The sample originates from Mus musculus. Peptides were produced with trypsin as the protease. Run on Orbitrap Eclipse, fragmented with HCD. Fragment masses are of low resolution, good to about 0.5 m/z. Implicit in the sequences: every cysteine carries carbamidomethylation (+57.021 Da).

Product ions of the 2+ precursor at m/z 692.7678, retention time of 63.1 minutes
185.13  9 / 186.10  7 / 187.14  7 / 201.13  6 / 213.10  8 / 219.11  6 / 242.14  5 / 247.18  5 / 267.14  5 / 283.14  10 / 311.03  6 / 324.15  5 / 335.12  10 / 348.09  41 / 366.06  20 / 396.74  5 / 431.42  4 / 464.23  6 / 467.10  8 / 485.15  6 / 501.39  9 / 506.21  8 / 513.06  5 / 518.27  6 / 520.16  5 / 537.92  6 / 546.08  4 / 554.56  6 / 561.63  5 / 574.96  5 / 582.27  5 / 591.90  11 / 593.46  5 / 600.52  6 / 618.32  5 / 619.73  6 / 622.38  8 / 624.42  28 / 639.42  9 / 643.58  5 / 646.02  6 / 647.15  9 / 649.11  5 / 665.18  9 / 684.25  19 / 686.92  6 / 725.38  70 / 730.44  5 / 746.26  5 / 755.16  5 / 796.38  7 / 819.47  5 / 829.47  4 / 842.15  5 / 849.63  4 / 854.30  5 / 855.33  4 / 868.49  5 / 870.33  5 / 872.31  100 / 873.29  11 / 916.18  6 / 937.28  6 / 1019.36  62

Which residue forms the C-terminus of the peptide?
Arginine, symbol R.

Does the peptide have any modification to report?
No, nothing to report.

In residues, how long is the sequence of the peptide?
A total of 10 residues.

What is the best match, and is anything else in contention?
DSYFFTCECR (confidence 0.99)

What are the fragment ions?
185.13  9 b2-H2O / 186.10  7 unassigned / 187.14  7 unassigned / 201.13  6 unassigned / 213.10  8 unassigned / 219.11  6 unassigned / 242.14  5 unassigned / 247.18  5 unassigned / 267.14  5 unassigned / 283.14  10 unassigned / 311.03  6 unassigned / 324.15  5 unassigned / 335.12  10 y2 / 348.09  41 b3-H2O / 366.06  20 b3 / 396.74  5 unassigned / 431.42  4 unassigned / 464.23  6 y3 / 467.10  8 unassigned / 485.15  6 a4 / 501.39  9 y7-H2O++ / 506.21  8 unassigned / 513.06  5 unassigned / 518.27  6 unassigned / 520.16  5 unassigned / 537.92  6 unassigned / 546.08  4 unassigned / 554.56  6 unassigned / 561.63  5 unassigned / 574.96  5 unassigned / 582.27  5 unassigned / 591.90  11 y8++ / 593.46  5 unassigned / 600.52  6 unassigned / 618.32  5 unassigned / 619.73  6 unassigned / 622.38  8 unassigned / 624.42  28 unassigned / 639.42  9 unassigned / 643.58  5 unassigned / 646.02  6 unassigned / 647.15  9 unassigned / 649.11  5 unassigned / 665.18  9 unassigned / 684.25  19 unassigned / 686.92  6 unassigned / 725.38  70 y5 / 730.44  5 unassigned / 746.26  5 unassigned / 755.16  5 unassigned / 796.38  7 unassigned / 819.47  5 unassigned / 829.47  4 unassigned / 842.15  5 unassigned / 849.63  4 unassigned / 854.30  5 y6-H2O / 855.33  4 unassigned / 868.49  5 unassigned / 870.33  5 unassigned / 872.31  100 y6 / 873.29  11 y6 13C / 916.18  6 unassigned / 937.28  6 unassigned / 1019.36  62 y7

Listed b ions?
b3.